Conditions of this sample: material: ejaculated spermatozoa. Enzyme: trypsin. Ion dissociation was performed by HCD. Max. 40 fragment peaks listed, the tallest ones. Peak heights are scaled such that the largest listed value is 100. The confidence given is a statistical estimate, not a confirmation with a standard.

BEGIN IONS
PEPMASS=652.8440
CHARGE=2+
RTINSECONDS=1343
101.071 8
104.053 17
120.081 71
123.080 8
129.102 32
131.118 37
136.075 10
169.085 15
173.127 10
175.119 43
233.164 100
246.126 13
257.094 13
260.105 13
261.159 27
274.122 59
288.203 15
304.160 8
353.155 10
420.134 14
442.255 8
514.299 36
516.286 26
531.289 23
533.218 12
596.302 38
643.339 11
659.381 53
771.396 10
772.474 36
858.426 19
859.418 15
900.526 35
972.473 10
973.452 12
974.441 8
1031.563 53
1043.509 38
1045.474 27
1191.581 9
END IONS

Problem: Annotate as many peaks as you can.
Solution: 101.07 = imm(Q), 104.05 = imm(M), 175.12 = y1, 246.13 = a2, 260.11 = int MQ, 274.12 = b2, 304.16 = y2, 420.13 = int C(cam)MQ, 442.26 = y7-NH3^2, 516.29 = y8^2, 531.29 = y4, 533.22 = b4, 596.30 = y9^2, 659.38 = y5, 772.47 = y6, 900.53 = y7, 1031.56 = y8, 1191.58 = y9

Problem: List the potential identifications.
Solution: {"LC(cam)MQIKNLER": "99%"}

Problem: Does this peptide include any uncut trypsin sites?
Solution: Missed after K6; count 1.